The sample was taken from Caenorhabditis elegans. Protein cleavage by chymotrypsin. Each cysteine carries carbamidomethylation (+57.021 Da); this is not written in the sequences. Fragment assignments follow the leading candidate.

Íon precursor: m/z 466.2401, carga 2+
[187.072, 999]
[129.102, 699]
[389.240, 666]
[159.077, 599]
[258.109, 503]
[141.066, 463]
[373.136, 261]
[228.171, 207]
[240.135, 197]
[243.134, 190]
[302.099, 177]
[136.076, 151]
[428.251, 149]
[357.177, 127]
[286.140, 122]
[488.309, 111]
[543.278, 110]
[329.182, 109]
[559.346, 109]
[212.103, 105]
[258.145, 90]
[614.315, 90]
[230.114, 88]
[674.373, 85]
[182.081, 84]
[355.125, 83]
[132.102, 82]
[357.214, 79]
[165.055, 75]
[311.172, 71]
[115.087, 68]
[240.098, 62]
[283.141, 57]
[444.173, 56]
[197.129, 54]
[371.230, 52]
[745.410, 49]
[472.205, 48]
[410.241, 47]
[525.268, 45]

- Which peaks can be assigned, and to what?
  132.102 is y1; 389.240 is y3; 488.309 is y4; 559.346 is y5; 674.373 is y6; 745.410 is y7; 187.072 is b2; 258.109 is b3; 373.136 is b4; 444.173 is b5; 243.134 is y2-H2O; 371.230 is y3-H2O; 240.098 is b3-H2O; 355.125 is b4-H2O; 159.077 is a2; 230.114 is a3; 228.171 is int(VK); 240.135 is int(KE-H2O); 258.145 is int(KE); 286.140 is int(DAV); 302.099 is int(DAD); 357.177 is int(ADAV); 357.214 is int(VKE); 428.251 is int(AVKE)

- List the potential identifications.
  ADADAVKEL (prob. 99%)